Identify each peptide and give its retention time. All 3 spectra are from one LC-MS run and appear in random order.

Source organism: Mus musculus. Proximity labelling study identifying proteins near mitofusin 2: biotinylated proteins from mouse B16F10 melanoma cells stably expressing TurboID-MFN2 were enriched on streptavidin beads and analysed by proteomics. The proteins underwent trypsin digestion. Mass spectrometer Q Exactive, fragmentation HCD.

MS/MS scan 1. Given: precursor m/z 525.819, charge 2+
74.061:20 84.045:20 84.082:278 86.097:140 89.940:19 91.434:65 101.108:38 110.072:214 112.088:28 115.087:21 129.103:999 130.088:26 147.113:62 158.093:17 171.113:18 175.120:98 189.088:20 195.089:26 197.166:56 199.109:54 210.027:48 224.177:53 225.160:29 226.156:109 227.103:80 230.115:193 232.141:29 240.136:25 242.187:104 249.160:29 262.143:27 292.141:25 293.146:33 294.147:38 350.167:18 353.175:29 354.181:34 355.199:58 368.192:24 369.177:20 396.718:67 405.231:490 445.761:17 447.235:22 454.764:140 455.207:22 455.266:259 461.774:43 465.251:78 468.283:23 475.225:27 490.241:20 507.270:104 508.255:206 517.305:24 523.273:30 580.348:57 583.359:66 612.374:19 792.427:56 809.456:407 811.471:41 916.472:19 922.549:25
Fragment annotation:
230.115: y2
455.266: y4
583.359: y5
809.456: y7
405.231: y7++
461.774: y8++
242.187: b2
468.283: b4
792.427: y7-NH3
396.718: y7-NH3++
224.177: b2-H2O
225.160: b2-NH3
101.108: a1
517.305: precursor-NH3++
355.199: internal PEK
580.348: internal PEKPK
84.045: Imm-E-H2O
84.082: Imm-K-NH3
86.097: Imm-L/I
Peptide call: KLPEKPKPN [0.98]
Recorded at 13.3 min

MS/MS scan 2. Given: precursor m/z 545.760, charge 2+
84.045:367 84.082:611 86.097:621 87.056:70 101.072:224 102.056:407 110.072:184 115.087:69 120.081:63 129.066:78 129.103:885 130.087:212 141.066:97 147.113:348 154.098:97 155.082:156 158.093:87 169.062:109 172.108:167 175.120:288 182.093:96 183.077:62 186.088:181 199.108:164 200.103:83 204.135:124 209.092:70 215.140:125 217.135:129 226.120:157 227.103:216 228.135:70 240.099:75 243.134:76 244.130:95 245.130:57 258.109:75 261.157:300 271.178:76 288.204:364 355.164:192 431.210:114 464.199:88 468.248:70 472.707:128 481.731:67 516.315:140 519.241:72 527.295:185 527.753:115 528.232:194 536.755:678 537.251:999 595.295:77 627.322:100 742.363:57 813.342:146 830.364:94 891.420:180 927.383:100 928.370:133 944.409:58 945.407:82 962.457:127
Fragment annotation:
147.113: y1
261.157: y2
519.241: y4
891.420: y7
962.457: y8
481.731: y8++
200.103: b2
830.364: b7
944.409: b8
472.707: b8++
129.103: y1-H2O
130.087: y1-NH3
244.130: y2-NH3
182.093: b2-H2O
183.077: b2-NH3
813.342: b7-NH3
927.383: b8-NH3
464.199: b8-NH3++
101.072: a1
172.108: a2
536.755: precursor-H2O++
537.251: precursor-NH3++
84.045: Imm-E-H2O
84.082: Imm-K-NH3
87.056: Imm-N
102.056: Imm-E
Peptide call: QATDREENK [0.98]
Recorded at 17.7 min

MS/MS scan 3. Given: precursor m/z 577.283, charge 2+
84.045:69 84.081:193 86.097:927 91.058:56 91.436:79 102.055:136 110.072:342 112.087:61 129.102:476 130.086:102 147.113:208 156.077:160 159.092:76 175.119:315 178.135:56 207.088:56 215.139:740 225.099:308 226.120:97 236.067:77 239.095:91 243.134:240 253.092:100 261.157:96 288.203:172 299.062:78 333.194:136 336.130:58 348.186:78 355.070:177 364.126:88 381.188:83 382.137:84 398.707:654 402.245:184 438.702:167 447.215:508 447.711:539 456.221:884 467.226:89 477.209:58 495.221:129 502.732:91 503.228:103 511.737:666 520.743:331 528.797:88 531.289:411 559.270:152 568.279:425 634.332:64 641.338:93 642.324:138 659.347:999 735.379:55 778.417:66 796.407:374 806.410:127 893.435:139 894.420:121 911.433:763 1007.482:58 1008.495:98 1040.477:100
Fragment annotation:
175.119: y1
288.203: y2
402.245: y3
531.289: y4
659.347: y5
796.407: y6
398.707: y6++
911.433: y7
456.221: y7++
1040.477: y8
520.743: y8++
243.134: b2
495.221: b4
641.338: y5-H2O
642.324: y5-NH3
447.215: y7-H2O++
447.711: y7-NH3++
511.737: y8-H2O++
477.209: b4-H2O
215.139: a2
467.226: a4
568.279: precursor-H2O++
225.099: internal N[Deamidated]H-CO
253.092: internal N[Deamidated]H
364.126: internal EN[Deamidated]H-H2O
382.137: internal EN[Deamidated]H
84.045: Imm-E-H2O
86.097: Imm-L/I
102.055: Imm-E
110.072: Imm-H
112.087: Imm-R-NH3
Peptide call: LEN[Deamidated]HQENLR [0.99]
Recorded at 15.8 min